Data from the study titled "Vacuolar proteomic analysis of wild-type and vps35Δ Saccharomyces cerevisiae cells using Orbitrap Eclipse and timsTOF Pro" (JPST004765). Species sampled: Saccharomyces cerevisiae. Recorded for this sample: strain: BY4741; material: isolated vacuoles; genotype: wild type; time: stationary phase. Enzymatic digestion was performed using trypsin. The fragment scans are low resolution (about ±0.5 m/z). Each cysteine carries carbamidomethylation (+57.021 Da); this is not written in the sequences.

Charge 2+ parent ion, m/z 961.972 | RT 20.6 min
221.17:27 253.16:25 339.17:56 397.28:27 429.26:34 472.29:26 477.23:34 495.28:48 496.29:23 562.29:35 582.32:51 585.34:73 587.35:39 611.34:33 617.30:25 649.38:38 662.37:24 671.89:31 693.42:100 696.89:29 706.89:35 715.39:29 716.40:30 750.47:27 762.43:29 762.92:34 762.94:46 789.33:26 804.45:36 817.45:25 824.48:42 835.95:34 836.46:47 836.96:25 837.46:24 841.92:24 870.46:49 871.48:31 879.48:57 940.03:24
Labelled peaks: 253.16 [y2], 495.28 [y4], 582.32 [y5], 693.42 [b6], 762.43 [a7]
Interpretation: LETHLVPYTDTASIESF (confidence 0.80)
Neutral mass: 1921.929 Da